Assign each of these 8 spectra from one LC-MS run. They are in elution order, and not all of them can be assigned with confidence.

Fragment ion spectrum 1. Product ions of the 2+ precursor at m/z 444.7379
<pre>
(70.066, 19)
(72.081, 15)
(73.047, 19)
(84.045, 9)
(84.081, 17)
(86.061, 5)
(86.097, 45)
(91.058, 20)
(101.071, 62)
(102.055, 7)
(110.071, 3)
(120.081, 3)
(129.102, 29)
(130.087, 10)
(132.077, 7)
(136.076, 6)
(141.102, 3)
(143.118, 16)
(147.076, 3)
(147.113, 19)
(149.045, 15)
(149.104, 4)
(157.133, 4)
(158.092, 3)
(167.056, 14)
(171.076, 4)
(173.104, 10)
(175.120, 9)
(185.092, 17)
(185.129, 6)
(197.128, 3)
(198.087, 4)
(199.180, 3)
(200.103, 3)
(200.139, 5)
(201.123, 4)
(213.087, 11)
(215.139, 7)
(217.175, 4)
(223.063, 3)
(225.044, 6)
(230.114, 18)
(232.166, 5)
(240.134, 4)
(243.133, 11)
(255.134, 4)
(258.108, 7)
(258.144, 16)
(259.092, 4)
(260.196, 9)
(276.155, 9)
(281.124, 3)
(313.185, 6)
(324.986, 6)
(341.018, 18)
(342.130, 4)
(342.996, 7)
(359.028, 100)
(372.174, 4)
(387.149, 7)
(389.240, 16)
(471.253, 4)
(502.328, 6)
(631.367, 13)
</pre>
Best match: [Carbamidomethyl]-AEEILEK 70%
Labelled peaks:
| m/z | ion |
|---|---|
| 84.045 | Imm-E-H2O |
| 84.081 | Imm-K-NH3 |
| 86.097 | Imm-L/I |
| 101.071 | a1 |
| 102.055 | Imm-E |
| 129.102 | y1-H2O |
| 130.087 | y1-NH3 |
| 147.113 | y1 |
| 230.114 | a2 |
| 258.108 | b2 |
| 258.144 | y2-H2O |
| 276.155 | y2 |
| 372.174 | int. EEI |
| 387.149 | b3 |
| 389.240 | y3 |
| 502.328 | y4 |
| 631.367 | y5 |

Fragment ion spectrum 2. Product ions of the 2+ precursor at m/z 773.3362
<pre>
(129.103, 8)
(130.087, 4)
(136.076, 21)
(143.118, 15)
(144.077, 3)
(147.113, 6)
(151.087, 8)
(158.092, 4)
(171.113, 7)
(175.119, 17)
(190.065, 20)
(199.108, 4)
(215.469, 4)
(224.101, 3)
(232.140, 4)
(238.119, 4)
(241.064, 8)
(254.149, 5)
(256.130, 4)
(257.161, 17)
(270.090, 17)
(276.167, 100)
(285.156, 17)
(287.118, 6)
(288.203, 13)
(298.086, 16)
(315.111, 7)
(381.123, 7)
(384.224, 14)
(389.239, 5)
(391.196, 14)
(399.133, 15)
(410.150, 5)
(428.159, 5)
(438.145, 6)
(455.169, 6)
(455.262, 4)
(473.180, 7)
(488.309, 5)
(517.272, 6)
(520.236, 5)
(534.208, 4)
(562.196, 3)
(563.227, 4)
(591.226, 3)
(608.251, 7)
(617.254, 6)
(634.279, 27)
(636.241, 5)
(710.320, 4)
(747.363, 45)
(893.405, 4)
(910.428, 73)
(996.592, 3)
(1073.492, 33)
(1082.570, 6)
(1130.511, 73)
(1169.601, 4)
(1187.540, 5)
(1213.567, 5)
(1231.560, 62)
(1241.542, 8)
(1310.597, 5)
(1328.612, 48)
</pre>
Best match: [Carbamidomethyl]-C[Carbamidomethyl]PTGYYLNEDTR 90%
Labelled peaks:
| m/z | ion |
|---|---|
| 136.076 | Imm-Y |
| 158.092 | y1-NH3 |
| 171.113 | int. PT-CO |
| 175.119 | y1 |
| 190.065 | a1 |
| 199.108 | int. PT |
| 238.119 | int. PTG-H2O |
| 256.130 | int. PTG |
| 276.167 | y2 |
| 287.118 | a2 |
| 315.111 | b2 |
| 391.196 | y3 |
| 455.169 | b4-H2O |
| 473.180 | b4 |
| 520.236 | y4 |
| 608.251 | a5 |
| 617.254 | y5-NH3 |
| 634.279 | y5 |
| 636.241 | b5 |
| 747.363 | y6 |
| 893.405 | y7-NH3 |
| 910.428 | y7 |
| 1073.492 | y8 |
| 1130.511 | y9 |
| 1231.560 | y10 |
| 1310.597 | y11-H2O |
| 1328.612 | y11 |

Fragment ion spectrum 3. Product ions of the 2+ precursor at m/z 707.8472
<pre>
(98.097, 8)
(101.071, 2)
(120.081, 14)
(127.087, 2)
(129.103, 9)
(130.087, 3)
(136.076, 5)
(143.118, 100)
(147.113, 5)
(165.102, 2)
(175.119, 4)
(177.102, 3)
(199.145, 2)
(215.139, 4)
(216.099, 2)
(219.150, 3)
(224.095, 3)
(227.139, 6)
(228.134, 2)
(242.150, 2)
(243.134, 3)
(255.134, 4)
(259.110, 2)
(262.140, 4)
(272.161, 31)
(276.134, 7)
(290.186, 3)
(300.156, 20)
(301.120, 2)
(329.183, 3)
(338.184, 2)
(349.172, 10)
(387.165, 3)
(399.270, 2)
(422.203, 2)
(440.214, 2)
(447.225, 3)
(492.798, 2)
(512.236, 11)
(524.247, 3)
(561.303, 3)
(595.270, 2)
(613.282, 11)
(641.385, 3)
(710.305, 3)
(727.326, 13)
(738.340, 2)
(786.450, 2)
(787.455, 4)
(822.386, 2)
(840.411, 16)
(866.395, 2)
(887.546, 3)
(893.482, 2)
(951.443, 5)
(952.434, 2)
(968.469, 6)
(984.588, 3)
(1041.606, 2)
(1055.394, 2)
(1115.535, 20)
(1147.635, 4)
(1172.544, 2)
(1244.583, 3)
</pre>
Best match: [Carbamidomethyl]-IEFQLNTYSDK 85%
Labelled peaks:
| m/z | ion |
|---|---|
| 101.071 | Imm-Q |
| 120.081 | Imm-F |
| 129.103 | y1-H2O |
| 130.087 | y1-NH3 |
| 136.076 | Imm-Y |
| 143.118 | a1 |
| 147.113 | y1 |
| 216.099 | int. NT |
| 228.134 | int. LN |
| 242.150 | int. QL |
| 262.140 | y2 |
| 272.161 | a2 |
| 276.134 | int. FQ |
| 300.156 | b2 |
| 329.183 | int. LNT |
| 349.172 | y3 |
| 447.225 | b3 |
| 512.236 | y4 |
| 595.270 | y5-H2O |
| 613.282 | y5 |
| 710.305 | y6-NH3 |
| 727.326 | y6 |
| 840.411 | y7 |
| 951.443 | y8-NH3 |
| 968.469 | y8 |
| 1115.535 | y9 |
| 1244.583 | y10 |

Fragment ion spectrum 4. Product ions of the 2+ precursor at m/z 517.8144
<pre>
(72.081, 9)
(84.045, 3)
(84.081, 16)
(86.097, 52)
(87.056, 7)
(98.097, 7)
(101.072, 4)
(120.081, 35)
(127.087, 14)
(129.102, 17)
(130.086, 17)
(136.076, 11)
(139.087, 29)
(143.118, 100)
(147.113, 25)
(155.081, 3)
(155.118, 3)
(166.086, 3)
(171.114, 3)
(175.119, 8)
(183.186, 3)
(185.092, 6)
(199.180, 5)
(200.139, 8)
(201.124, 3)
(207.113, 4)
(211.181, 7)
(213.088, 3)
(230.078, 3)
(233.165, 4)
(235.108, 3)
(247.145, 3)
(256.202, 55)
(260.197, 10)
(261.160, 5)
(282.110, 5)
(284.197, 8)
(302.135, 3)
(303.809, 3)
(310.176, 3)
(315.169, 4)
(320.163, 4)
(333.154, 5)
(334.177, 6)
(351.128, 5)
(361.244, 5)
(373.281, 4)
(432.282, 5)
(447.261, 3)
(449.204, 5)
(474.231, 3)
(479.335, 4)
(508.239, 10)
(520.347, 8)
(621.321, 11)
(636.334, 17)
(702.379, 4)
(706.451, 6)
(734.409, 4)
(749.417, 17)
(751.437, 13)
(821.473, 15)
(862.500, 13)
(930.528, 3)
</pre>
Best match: [Carbamidomethyl]-LLGYVATLK 70%
Labelled peaks:
| m/z | ion |
|---|---|
| 72.081 | Imm-V |
| 84.081 | Imm-K-NH3 |
| 86.097 | Imm-L/I |
| 129.102 | y1-H2O |
| 130.086 | y1-NH3 |
| 136.076 | Imm-Y |
| 143.118 | a1 |
| 147.113 | y1 |
| 171.114 | b1 |
| 256.202 | a2 |
| 260.197 | y2 |
| 284.197 | b2 |
| 320.163 | int. GYV |
| 334.177 | int. LGY |
| 361.244 | y3 |
| 432.282 | y4 |
| 734.409 | y7-NH3 |
| 751.437 | y7 |

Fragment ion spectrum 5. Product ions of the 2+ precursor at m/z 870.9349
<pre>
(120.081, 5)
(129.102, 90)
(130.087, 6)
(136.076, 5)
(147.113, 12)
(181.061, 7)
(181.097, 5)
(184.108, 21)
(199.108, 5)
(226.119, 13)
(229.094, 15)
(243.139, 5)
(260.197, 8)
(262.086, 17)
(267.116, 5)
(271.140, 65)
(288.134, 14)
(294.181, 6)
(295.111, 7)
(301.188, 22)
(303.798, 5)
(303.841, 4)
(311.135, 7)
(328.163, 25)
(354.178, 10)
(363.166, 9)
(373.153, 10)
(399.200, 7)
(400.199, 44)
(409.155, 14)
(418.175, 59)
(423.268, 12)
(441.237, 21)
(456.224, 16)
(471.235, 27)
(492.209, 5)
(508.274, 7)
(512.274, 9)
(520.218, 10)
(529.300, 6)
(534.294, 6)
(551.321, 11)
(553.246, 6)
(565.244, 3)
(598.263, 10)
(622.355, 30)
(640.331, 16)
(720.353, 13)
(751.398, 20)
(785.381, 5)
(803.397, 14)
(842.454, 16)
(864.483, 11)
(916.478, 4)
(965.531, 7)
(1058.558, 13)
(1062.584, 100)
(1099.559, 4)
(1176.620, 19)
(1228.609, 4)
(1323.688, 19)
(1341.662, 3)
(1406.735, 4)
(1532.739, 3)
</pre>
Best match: [Carbamidomethyl]-VNM[Oxidation]FNPTLEAQYIK 75%
Labelled peaks:
| m/z | ion |
|---|---|
| 120.081 | Imm-F |
| 129.102 | a1 |
| 130.087 | y1-NH3 |
| 136.076 | Imm-Y |
| 147.113 | y1 |
| 181.097 | int. PT-H2O |
| 199.108 | int. PT |
| 260.197 | y2 |
| 262.086 | int. NM[Oxidation] |
| 267.116 | int. M[Oxidation]F-CO |
| 271.140 | b2 |
| 295.111 | int. M[Oxidation]F |
| 354.178 | b3-CH4SO |
| 363.166 | int. AQY |
| 409.155 | int. NM[Oxidation]F |
| 418.175 | b3 |
| 441.237 | int. PTLE |
| 492.209 | int. EAQY |
| 512.274 | int. PTLEA |
| 534.294 | y4-NH3 |
| 551.321 | y4 |
| 565.244 | b4 |
| 622.355 | y5 |
| 640.331 | int. PTLEAQ |
| 751.398 | y6 |
| 864.483 | y7 |
| 965.531 | y8 |
| 1062.584 | y9 |
| 1176.620 | y10 |
| 1323.688 | y11 |
| 1406.735 | y12-CH4SO |

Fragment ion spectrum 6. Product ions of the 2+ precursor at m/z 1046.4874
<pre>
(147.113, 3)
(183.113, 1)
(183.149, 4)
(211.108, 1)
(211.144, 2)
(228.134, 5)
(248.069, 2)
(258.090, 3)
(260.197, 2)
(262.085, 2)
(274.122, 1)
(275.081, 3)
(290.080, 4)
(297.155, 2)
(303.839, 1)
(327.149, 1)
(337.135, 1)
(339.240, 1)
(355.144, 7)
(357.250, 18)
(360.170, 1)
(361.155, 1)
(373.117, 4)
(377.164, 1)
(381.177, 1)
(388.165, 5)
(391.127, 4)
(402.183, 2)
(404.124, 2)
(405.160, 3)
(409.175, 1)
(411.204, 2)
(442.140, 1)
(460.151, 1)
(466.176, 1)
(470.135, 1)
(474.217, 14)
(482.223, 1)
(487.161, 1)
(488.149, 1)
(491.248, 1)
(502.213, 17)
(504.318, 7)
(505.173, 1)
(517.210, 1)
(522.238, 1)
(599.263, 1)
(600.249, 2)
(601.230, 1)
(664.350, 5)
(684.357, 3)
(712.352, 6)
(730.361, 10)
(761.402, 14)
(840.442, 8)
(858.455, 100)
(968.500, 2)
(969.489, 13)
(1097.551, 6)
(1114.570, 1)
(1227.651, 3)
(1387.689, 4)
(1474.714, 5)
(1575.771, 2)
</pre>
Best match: LNC[Carbamidomethyl]ETSC[Carbamidomethyl]LQQPPC[Carbamidomethyl]FPLK 99%
Labelled peaks:
| m/z | ion |
|---|---|
| 147.113 | y1 |
| 183.149 | int. PL-CO |
| 211.108 | b2-NH3 |
| 211.144 | int. PL |
| 228.134 | b2 |
| 248.069 | int. SC[Carbamidomethyl] |
| 258.090 | int. PC[Carbamidomethyl] |
| 260.197 | y2 |
| 262.085 | int. C[Carbamidomethyl]E-CO |
| 274.122 | int. C[Carbamidomethyl]L |
| 275.081 | int. NC[Carbamidomethyl] |
| 290.080 | int. C[Carbamidomethyl]E |
| 339.240 | y3-H2O |
| 355.144 | int. PPC[Carbamidomethyl] |
| 357.250 | y3 |
| 360.170 | a3 |
| 361.155 | int. SC[Carbamidomethyl]L |
| 373.117 | int. C[Carbamidomethyl]ET-H2O |
| 388.165 | b3 |
| 391.127 | int. C[Carbamidomethyl]ET |
| 402.183 | int. C[Carbamidomethyl]LQ |
| 404.124 | int. NC[Carbamidomethyl]E |
| 405.160 | int. PC[Carbamidomethyl]F |
| 502.213 | int. PPC[Carbamidomethyl]F |
| 504.318 | y4 |
| 505.173 | int. NC[Carbamidomethyl]ET |
| 517.210 | b4 |
| 599.263 | int. PPC[Carbamidomethyl]FP |
| 600.249 | b5-H2O |
| 601.230 | b5-NH3 |
| 664.350 | y5 |
| 712.352 | int. PPC[Carbamidomethyl]FPL |
| 761.402 | y6 |
| 858.455 | y7 |
| 969.489 | y8-NH3 |
| 1097.551 | y9-NH3 |
| 1114.570 | y9 |
| 1227.651 | y10 |
| 1387.689 | y11 |
| 1474.714 | y12 |
| 1575.771 | y13 |

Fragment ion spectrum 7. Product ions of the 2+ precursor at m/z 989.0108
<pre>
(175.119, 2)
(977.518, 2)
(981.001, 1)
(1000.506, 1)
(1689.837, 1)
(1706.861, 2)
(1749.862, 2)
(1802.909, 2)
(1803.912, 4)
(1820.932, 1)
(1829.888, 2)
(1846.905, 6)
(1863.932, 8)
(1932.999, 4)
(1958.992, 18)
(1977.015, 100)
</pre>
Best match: IPPVNTNLENLYLQGNR with a sodium ion in place of a proton (+21.982 Da) (unlocalised) 40%
Labelled peaks:
| m/z | ion |
|---|---|
| 175.119 | y1 |
| 977.518 | y8 |
| 1000.506 | b9 |
| 1749.862 | y15-NH3 |
| 1802.909 | b16 |
| 1803.912 | b16 isotope |
| 1846.905 | y16-NH3 |
| 1863.932 | y16 |
| 1977.015 | parent |

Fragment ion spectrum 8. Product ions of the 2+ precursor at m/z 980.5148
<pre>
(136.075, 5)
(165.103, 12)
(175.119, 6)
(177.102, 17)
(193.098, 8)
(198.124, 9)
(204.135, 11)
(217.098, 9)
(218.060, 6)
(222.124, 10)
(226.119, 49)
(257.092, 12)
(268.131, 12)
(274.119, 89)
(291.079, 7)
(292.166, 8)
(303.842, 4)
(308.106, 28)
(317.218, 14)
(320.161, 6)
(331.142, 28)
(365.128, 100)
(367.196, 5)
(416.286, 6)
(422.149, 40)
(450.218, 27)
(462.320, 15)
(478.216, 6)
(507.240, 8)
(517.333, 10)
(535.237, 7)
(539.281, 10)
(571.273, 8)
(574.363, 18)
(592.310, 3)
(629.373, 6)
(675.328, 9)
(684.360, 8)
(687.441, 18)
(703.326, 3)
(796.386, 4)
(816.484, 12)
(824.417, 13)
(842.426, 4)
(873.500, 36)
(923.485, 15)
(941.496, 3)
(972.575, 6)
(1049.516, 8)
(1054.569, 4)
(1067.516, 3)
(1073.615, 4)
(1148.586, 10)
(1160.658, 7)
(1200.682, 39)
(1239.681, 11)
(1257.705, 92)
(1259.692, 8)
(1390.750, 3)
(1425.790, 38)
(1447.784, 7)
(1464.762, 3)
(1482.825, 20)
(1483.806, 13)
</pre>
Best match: no peptide assigned

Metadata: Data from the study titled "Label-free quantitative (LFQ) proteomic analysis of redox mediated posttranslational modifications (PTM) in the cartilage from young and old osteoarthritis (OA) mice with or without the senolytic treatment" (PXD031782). The sample analysed here came from Mus musculus. The study asks whether intra-articular senolytic treatment (UBX0101, a p53/MDM2 interaction inhibitor) changes oxidative post-translational modifications (advanced glycation and lipoxidation end products) and protein abundance in knee joint cartilage of young and aged mice with surgically induced osteoarthritis. Young (10 week) and aged (19 month) male mice received anterior cruciate ligament transection and then vehicle or UBX0101 injections, and cartilage proteins were analysed by label-free proteomics. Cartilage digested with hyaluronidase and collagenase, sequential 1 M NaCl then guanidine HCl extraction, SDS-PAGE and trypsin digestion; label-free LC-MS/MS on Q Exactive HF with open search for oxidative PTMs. Recorded for this sample: strain: C57BL/6; material: knee joint cartilage; health: osteoarthritis (anterior cruciate ligament transection). Digest: trypsin. The mass spectrometer used for acquisition was Q Exactive HF.